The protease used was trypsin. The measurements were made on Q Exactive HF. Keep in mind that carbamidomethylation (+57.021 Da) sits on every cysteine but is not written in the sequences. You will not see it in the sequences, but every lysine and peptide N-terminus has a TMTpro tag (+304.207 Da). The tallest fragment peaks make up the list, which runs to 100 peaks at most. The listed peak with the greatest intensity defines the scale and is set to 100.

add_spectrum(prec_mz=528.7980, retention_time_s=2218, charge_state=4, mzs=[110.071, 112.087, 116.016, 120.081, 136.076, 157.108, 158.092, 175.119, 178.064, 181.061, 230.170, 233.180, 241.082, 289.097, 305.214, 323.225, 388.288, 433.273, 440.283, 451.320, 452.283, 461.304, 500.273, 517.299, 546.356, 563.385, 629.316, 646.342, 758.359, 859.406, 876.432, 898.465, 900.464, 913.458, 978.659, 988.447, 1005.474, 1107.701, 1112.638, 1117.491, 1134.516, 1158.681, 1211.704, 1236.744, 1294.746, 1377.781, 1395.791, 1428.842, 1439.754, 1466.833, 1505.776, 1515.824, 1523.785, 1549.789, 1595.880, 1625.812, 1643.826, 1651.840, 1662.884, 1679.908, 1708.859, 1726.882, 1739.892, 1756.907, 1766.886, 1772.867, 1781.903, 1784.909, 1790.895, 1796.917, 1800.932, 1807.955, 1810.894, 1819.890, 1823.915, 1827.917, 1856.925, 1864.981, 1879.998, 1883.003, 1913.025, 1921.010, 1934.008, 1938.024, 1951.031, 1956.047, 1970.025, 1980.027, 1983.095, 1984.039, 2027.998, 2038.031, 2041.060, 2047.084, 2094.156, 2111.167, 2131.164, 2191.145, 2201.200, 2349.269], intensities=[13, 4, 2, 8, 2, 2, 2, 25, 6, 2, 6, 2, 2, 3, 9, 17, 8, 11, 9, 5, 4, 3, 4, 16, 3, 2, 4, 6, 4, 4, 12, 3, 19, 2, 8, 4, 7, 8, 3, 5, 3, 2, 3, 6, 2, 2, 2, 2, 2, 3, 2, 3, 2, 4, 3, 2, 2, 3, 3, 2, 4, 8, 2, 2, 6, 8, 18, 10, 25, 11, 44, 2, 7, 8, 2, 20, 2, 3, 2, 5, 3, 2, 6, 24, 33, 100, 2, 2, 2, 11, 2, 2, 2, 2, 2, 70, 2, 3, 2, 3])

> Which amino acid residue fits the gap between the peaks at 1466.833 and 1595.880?
A difference of 129.047 is observed; it matches glutamate (E), residue mass 129.043.

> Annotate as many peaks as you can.
y(1) (175.12); y(3) (517.30); y(4) (646.34); y(6) (876.43); y(7) (1005.47); y(8) (1134.52); y(10) (1679.91); b(1) (433.27); b(2) (546.36); b(3) (978.66); b(4) (1107.70); b(5) (1236.74); b(7) (1466.83); b(8) (1595.88); y(1)-H2O (157.11); y(1)-NH3 (158.09); y(3)-NH3 (500.27); y(4)-NH3 (629.32); y(5)-NH3 (758.36); y(6)-NH3 (859.41); y(7)-NH3 (988.45); y(8)-NH3 (1117.49); y(9)-NH3 (1549.79); y(10)-NH3 (1662.88); Imm-R-NH3 (112.09); intact tag (305.21)

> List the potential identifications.
QIKEETEEWRR [0.99]